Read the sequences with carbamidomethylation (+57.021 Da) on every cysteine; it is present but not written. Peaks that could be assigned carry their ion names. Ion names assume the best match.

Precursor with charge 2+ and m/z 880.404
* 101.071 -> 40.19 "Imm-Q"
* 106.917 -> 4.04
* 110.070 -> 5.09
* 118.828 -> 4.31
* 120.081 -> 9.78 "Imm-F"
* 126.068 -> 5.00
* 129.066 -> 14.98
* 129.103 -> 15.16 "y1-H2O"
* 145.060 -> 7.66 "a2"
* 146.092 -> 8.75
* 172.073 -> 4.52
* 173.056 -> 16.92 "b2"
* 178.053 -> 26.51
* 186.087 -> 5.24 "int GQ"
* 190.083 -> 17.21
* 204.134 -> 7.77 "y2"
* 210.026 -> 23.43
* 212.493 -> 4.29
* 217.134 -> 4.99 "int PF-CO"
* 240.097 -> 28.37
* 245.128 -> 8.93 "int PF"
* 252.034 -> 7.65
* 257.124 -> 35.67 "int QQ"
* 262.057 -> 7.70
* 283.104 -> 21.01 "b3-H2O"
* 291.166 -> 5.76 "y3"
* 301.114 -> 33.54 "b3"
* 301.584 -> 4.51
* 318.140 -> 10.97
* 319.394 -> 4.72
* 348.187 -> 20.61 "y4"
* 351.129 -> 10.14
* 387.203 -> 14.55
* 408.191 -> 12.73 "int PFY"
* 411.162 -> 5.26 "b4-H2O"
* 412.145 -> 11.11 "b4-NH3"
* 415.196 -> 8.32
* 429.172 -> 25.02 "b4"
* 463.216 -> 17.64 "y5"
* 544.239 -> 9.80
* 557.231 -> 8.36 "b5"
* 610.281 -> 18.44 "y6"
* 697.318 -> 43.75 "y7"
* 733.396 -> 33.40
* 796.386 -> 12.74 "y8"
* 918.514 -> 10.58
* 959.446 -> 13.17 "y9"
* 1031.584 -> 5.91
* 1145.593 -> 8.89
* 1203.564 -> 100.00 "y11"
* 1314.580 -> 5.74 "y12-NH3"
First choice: DGQQQPFYVSFDGSGK
Estimated confidence: 0.99
Formula: C78H110N20O27
Precursor neutral mass: 1758.793 Da

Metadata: Proteins were proteolysed with trypsin. The mass spectrometer used for acquisition was Orbitrap Fusion. Peaks come from MaxQuant's processed lists, in which most multiply charged fragments are given as 1+.